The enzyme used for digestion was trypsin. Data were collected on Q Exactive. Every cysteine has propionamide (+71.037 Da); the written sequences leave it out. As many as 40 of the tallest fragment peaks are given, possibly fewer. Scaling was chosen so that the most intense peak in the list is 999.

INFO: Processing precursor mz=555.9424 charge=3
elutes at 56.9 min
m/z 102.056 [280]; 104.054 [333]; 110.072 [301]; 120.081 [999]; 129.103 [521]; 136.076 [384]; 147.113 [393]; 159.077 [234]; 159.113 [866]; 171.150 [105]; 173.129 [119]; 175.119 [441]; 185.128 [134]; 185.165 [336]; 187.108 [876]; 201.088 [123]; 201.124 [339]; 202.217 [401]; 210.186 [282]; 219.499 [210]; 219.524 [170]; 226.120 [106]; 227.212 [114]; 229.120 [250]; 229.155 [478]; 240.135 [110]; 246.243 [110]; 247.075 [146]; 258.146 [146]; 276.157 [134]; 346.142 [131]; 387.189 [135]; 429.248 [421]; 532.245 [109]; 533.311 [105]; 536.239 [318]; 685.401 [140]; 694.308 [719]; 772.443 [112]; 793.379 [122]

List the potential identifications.
SVMDVVELVSAMEEK (confidence 0.99)

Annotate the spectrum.
102.056,E immonium
104.054,M immonium
129.103,y1-H2O
147.113,y1
159.113,a2
187.108,b2
258.146,y2-H2O
276.157,y2
346.142,int(VMD)
387.189,y3-H2O
532.245,b5
536.239,y4
694.308,y6
793.379,y7

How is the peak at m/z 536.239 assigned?
The ion at m/z 536.239 is y4, corresponding to the last 4 residues (MEEK), charge 1+.

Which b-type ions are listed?
b2 and b5.

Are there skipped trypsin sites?
The peptide contains none.